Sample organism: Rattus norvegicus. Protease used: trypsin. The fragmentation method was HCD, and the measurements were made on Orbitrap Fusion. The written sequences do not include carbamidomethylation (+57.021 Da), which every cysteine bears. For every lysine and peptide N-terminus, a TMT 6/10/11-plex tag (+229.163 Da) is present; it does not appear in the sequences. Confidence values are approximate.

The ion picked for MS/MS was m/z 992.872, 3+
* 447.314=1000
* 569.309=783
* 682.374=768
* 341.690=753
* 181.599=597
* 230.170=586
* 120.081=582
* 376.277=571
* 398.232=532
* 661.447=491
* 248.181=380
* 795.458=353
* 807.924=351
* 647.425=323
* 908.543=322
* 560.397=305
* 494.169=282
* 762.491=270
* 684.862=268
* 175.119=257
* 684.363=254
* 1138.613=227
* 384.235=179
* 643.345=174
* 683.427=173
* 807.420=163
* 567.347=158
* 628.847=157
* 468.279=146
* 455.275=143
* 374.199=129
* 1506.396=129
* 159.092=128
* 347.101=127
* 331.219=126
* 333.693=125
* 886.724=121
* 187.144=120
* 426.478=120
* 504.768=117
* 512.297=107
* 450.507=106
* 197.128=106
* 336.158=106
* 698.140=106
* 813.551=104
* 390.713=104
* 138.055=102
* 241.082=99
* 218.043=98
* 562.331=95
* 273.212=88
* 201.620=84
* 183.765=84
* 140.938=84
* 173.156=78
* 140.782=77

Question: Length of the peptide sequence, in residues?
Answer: A total of 22 residues.

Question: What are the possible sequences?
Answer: THVDILNDFTLDVMEELTTLAK, probability 0.99

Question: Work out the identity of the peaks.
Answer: y(2)+ at 447.314, b(8)++ at 569.309, b(4)+ at 682.374, b(4)++ at 341.690, intact tag at 230.170, imm. F at 120.081, y(1)+ at 376.277, b(5)++ at 398.232, y(4)+ at 661.447, b(5)+ at 795.458, b(6)+ at 908.543, y(3)+ at 560.397, y(5)+ at 762.491, b(10)-H2O++ 13C at 684.862, b(10)-H2O++ at 684.363, b(12)++ at 807.420, b(3)+ at 567.347, b(2)+ at 468.279, b(1)+ at 331.219

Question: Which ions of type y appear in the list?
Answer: y1, y2, y3, y4 and y5.

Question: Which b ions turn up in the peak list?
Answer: b1, b2, b3, b4, b5, b6, b8 and b12.

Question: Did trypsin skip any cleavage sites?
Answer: There are none.